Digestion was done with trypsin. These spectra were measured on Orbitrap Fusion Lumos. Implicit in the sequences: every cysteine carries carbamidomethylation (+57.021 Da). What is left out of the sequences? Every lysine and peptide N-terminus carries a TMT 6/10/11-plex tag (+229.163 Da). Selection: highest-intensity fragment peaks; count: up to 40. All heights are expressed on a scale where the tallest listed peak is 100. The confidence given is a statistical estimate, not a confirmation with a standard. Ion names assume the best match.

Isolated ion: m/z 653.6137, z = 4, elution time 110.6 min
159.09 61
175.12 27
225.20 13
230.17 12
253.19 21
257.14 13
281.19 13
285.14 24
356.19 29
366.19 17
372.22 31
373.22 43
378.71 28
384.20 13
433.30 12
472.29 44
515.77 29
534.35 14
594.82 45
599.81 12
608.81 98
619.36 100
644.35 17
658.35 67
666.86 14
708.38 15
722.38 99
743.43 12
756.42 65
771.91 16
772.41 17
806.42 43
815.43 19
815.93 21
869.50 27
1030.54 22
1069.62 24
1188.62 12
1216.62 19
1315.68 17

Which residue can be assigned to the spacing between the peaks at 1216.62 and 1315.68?
The observed gap, 99.06, agrees with the residue mass of valine (V), 99.07.

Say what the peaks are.
175.12 (y1 +R), 373.22 (y3 +PT), 472.29 (y4 +V), 619.36 (y5 +F), 756.42 (y6 +H), 378.71 (y6++), 869.50 (y7 +L), 1069.62 (y9 +SL), 743.43 (b4), 372.22 (b4++), 1030.54 (b7 +EGT), 515.77 (b7++), 1216.62 (b8 +W), 608.81 (b8++), 1315.68 (b9 +V), 658.35 (b9++), 722.38 (b10++ +Q), 771.91 (b11++ +V), 815.43 (b12++ +S), 356.19 (y3-NH3), 599.81 (b8-H2O++), 806.42 (b12-H2O++), 1188.62 (a8), 257.14 (int HF-CO), 285.14 (int HF), 384.20 (int HFV), 159.09 (imm(W)), 230.17 (intact tag), 772.41 (b11++ iso1), 815.93 (b12++ iso1)

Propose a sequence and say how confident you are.
LREDEGTWVQVSLLHFVPTR (0.99)

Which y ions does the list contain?
y1, y3, y4, y5, y6, y7 and y9.

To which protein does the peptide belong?
Myelin-associated glycoprotein (Mag, P20917), residues 189 to 208.